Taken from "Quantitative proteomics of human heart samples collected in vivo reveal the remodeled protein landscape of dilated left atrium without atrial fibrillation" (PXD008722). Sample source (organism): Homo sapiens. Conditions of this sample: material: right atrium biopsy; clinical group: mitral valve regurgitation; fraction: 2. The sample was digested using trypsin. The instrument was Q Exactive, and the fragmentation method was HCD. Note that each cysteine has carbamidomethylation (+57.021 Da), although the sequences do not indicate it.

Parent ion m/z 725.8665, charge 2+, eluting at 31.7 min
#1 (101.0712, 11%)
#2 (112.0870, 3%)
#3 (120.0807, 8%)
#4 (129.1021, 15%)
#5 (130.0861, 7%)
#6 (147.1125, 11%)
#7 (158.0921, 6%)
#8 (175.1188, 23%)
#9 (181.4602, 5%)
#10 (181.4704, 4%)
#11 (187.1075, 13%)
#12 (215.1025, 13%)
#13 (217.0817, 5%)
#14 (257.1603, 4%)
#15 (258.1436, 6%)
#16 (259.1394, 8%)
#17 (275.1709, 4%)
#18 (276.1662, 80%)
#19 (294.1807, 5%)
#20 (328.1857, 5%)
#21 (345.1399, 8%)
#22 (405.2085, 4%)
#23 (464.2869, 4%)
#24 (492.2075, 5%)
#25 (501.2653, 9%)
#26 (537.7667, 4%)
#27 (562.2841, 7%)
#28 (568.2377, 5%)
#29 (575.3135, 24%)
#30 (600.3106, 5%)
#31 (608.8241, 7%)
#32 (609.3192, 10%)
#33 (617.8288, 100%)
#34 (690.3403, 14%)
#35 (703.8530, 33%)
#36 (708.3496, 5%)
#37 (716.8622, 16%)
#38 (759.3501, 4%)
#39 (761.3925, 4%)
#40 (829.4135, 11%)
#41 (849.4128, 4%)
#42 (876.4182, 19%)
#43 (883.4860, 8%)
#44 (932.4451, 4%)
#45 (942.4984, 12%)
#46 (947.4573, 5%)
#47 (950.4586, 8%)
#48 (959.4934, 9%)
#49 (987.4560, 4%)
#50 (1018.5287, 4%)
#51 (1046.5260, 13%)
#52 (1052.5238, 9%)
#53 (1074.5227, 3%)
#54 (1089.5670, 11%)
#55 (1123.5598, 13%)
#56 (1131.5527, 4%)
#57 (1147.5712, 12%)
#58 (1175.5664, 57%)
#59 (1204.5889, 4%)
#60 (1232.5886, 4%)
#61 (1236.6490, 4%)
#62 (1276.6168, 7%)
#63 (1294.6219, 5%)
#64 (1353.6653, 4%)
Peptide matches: {"TDQFLRDAVETR": "near certain"}
Modifications: none
Theoretical neutral mass: 1449.7212 Da
Mass error: -1.9 ppm
Intensity explained: 66%
Cleavages seen: 9 of 11
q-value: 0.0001
Protein match: Ubiquinone biosynthesis protein COQ9, mitochondrial (COQ9, O75208)
Assignments: [(617.83, "y(10)^2+"), (276.17, "y(2)"), (1175.57, "b(10)"), (575.31, "y(5)"), (175.12, "y(1)"), (876.42, "b(7)"), (716.86, "p-H2O^2+"), (690.34, "y(6)"), (1046.53, "b(9)"), (1147.57, "a(10)"), (942.50, "y(8)-NH3"), (829.41, "y(7)-NH3"), (1089.57, "y(9)-NH3"), (101.07, "Q immonium"), (609.32, "y(10)-NH3^2+"), (259.14, "y(2)-NH3"), (120.08, "F immonium"), (345.14, "b(3)"), (608.82, "y(10)-H2O^2+"), (1276.62, "b(11)"), (158.09, "y(1)-NH3"), (947.46, "b(8)"), (217.08, "b(2)"), (492.21, "b(4)"), (761.39, "b(6)"), (405.21, "y(3)"), (1018.53, "a(9)"), (112.09, "R-NH3 immonium")]